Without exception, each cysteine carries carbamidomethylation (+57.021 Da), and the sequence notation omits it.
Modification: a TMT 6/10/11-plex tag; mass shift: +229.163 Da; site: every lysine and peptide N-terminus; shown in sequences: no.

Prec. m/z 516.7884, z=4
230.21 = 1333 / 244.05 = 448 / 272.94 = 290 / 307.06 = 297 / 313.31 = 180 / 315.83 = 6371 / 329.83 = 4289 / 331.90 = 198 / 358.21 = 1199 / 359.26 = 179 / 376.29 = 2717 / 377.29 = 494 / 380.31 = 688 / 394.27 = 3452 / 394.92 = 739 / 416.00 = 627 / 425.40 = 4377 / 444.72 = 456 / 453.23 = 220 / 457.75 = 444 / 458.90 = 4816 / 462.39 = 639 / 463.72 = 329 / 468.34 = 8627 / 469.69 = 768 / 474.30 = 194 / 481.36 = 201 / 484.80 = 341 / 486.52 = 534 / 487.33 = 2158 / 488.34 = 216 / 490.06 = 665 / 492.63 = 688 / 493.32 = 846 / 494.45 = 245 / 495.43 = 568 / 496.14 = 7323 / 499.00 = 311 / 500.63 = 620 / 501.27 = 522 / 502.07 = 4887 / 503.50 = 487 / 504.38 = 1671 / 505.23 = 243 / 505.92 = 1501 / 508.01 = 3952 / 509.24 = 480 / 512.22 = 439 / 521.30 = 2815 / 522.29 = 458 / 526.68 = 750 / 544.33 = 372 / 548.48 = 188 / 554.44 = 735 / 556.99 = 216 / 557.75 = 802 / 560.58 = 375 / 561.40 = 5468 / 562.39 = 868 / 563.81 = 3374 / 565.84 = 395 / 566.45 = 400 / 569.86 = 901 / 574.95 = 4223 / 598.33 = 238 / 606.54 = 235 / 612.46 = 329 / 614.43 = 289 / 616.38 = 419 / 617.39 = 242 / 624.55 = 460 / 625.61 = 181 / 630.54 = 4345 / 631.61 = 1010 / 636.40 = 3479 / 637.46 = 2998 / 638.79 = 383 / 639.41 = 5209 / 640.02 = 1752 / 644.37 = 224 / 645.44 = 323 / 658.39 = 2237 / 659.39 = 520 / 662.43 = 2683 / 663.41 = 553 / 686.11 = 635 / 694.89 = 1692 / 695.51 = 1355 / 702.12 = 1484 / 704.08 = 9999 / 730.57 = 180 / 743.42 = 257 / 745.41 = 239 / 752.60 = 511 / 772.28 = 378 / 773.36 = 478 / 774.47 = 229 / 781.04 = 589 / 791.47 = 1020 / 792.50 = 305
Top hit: QYHEEKETGQK
ID confidence: secure, 99%
Mods: only the fixed ones | Formula: C82[13C]12H149N20[15N]3O28 | Theoretical neutral mass: 2063.1256 Da | Mass error: -0.5 ppm | Bond coverage: 10 of 10 | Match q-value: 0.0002 | Protein's organism: Homo sapiens | Order not fixed by the main ion series: none
Ions assigned:
| m/z | ion |
|---|---|
| 329.83 | b3++ |
| 358.21 | b1 |
| 359.26 | b1 M+1 |
| 376.29 | y1 |
| 377.29 | y1 M+1 |
| 394.27 | b4++ |
| 425.40 | b6+++ |
| 458.90 | b5++ |
| 468.34 | b7+++ |
| 487.33 | y2-NH3 |
| 488.34 | y2-NH3 M+1 |
| 493.32 | a2 |
| 502.07 | b8+++ |
| 504.38 | y2 |
| 505.23 | y2 M+1 |
| 521.30 | b2 |
| 522.29 | b2 M+1 |
| 561.40 | y3 |
| 562.39 | y3 M+1 |
| 569.86 | y10+++ |
| 574.95 | y6++ |
| 639.41 | y7++ |
| 644.37 | y4-H2O |
| 658.39 | b3 |
| 659.39 | b3 M+1 |
| 662.43 | y4 |
| 663.41 | y4 M+1 |
| 694.89 | y8-H2O++ |
| 702.12 | b7++ |
| 704.08 | y8++ |
| 791.47 | y5 |
| 792.50 | y5 M+1 |

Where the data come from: The sample was obtained from Homo sapiens. Conditions of this sample: fraction: 17. Proteins were subjected to digestion with trypsin. Instrument: Orbitrap Fusion Lumos, CID. Expect fragment mass errors of up to 0.5 m/z.